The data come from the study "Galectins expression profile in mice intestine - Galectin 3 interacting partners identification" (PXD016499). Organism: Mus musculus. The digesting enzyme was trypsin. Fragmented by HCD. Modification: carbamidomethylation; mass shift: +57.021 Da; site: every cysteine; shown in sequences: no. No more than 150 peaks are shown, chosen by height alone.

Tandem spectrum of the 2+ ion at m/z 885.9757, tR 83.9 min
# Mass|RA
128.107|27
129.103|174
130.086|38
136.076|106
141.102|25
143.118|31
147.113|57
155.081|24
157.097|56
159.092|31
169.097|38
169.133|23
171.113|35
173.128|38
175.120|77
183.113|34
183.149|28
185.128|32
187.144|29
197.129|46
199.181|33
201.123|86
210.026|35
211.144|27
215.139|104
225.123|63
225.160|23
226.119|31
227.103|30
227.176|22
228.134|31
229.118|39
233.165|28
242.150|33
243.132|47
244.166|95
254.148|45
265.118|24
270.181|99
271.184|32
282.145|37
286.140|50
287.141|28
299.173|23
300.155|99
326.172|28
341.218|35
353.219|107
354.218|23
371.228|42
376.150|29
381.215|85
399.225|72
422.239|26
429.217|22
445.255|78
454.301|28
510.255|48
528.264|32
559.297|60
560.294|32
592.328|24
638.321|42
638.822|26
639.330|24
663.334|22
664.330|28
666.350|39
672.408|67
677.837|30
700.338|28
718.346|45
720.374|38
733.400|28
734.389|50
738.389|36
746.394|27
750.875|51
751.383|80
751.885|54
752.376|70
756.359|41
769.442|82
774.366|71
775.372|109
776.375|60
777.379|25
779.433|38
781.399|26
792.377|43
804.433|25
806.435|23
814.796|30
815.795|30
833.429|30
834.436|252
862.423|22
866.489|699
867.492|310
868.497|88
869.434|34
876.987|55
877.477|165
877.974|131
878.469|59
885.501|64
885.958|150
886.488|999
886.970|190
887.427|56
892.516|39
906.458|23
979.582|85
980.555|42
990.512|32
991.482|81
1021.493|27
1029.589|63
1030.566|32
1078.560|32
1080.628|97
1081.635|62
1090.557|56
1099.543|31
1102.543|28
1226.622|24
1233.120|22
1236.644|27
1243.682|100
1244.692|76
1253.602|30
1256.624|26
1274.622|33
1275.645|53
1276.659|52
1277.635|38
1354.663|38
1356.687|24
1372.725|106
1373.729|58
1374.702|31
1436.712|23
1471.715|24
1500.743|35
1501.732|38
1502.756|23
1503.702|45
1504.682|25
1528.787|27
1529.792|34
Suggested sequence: ELGVEYTLPPLHFQK (99%)
Formula: C84H127N19O23
Precursor error: +0.9 ppm
Source protein: Small ribosomal subunit protein uS15m (Mrps15, Q9DC71)
Position in protein: 185-199
Species: Mus musculus
Order not fixed by the main ion series: E1-L2, P10-L11, F13-Q14
Identified fragments: 866.49 y(7), 867.49 y(7) M+1, 129.10 y(1)-H2O, 877.48 parent-NH3^2+, 877.97 parent-NH3^2+ M+1, 1372.73 y(11), 136.08 Y immonium, 215.14 a(2), 1243.68 y(10), 300.16 b(3), 270.18 LGV internal, 1080.63 y(9), 868.50 y(7) M+2, 381.22 b(4)-H2O, 979.58 y(8), 769.44 y(6), 445.26 PPLH internal, 1244.69 y(10) M+1, 399.23 b(4), 774.37 b(7)-H2O, 225.12 b(2)-H2O, 1081.64 y(9) M+1, 559.30 y(4), 878.47 parent-NH3^2+ M+2, 1373.73 y(11) M+1, 147.11 y(1), 286.14 GVE internal, 510.26 b(5)-H2O, 243.13 b(2), 792.38 b(7), 371.23 a(4), 666.35 b(12)-H2O^2+, 130.09 y(1)-NH3, 282.15 b(3)-H2O, 528.26 b(5), 271.18 LGV internal M+1, 422.24 y(3), 592.33 PPLHF internal